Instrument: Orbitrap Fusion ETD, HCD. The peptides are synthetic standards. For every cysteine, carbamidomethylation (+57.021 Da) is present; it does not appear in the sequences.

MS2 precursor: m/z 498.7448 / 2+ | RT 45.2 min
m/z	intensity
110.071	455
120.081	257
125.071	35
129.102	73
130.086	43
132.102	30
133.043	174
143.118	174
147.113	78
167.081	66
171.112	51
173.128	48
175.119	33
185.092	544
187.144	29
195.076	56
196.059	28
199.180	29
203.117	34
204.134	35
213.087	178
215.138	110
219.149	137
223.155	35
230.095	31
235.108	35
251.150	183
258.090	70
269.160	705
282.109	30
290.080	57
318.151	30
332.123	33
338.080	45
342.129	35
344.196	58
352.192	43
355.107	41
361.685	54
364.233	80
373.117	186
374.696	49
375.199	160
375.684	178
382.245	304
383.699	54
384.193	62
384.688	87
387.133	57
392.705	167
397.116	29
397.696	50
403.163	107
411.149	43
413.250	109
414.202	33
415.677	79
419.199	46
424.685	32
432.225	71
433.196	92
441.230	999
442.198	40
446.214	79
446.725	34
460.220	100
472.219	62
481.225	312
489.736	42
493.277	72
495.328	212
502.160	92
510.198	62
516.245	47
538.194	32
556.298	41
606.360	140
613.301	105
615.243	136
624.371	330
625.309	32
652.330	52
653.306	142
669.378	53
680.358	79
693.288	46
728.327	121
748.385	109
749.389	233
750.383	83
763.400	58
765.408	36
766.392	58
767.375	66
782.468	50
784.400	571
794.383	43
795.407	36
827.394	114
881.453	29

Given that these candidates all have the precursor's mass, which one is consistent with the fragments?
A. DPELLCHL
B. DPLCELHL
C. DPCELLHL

Final answer: C, DPCELLHL. The number of matched b and y ions is 10 for A, 11 for B and 15 for C.

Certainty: near certain, 99%
Ion assignments:
ion	m/z
H immonium	110.071
y1+	132.102
C(cam) immonium	133.043
a2+	185.092
b2-H2O+	195.076
b2+	213.087
internal-PC-CO	230.095
y2-H2O+	251.150
internal-PC	258.090
y2+	269.160
internal-CE	290.080
b3-H2O+	355.107
y3-H2O+	364.233
b3+	373.117
y3+	382.245
y6-H2O++	383.699
internal-PCE	387.133
y6++	392.705
internal-CEL	403.163
y7-H2O++	432.225
b7++	433.196
y7++	441.230
precursor-H2O++	489.736
internal-ELLH	493.277
y4+	495.328
b4+	502.160
internal-CELL	516.245
y5-H2O+	606.360
internal-PCELL	613.301
b5+	615.243
y5+	624.371
b6+	728.327
y6-H2O+	766.392
y6+	784.400
y7+	881.453